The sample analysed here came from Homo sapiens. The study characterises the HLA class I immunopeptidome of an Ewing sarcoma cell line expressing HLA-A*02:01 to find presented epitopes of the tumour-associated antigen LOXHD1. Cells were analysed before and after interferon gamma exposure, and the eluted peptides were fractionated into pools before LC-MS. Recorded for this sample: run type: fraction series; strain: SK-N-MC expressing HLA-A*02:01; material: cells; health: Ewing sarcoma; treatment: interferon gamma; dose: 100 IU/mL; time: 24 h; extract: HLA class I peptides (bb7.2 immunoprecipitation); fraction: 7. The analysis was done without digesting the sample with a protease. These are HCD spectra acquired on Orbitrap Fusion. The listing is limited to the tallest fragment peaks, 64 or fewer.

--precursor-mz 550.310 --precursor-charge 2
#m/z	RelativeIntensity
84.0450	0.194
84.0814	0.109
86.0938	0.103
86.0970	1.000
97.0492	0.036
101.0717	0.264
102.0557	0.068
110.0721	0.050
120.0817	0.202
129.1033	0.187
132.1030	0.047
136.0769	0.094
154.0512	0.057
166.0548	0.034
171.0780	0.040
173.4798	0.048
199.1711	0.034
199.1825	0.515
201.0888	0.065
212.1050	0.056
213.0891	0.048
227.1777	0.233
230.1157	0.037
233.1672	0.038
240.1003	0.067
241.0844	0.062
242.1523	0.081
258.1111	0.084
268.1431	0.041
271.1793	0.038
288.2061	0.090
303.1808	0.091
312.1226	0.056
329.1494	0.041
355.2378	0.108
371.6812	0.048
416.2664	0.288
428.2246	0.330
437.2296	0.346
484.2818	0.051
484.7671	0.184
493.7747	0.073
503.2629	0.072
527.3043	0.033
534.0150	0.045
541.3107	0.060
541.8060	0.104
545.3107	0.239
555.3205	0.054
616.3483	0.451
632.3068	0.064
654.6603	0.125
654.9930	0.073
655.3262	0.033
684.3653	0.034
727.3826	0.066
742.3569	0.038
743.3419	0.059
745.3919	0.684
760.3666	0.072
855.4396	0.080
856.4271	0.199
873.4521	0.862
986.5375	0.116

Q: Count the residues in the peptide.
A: Residue count: 9.

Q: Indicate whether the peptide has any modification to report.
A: No.

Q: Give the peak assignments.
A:
132.10,y1
288.21,y2
416.27,y3
545.31,y4
616.35,y5
745.39,y6
873.45,y7
437.23,y7++
986.54,y8
493.77,y8++
227.18,b2
355.24,b3
484.28,b4
555.32,b5
684.37,b6
484.77,b8++
271.18,y2-NH3
527.30,y4-H2O
727.38,y6-H2O
855.44,y7-H2O
856.43,y7-NH3
428.22,y7-H2O++
199.18,a2
541.31,parent-H2O++
541.81,parent-NH3++
201.09,internal EA
230.12,internal QE-CO
240.10,internal QE-H2O
242.15,internal LQ
258.11,internal QE
329.15,internal QEA
84.05,E-H2O immonium
86.10,L/I immonium
101.07,Q immonium
102.06,E immonium

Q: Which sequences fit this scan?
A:
#1 LLQEAEQRL	confident, 99%

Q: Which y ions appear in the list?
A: y1, y2, y3, y4, y5, y6, y7 and y8.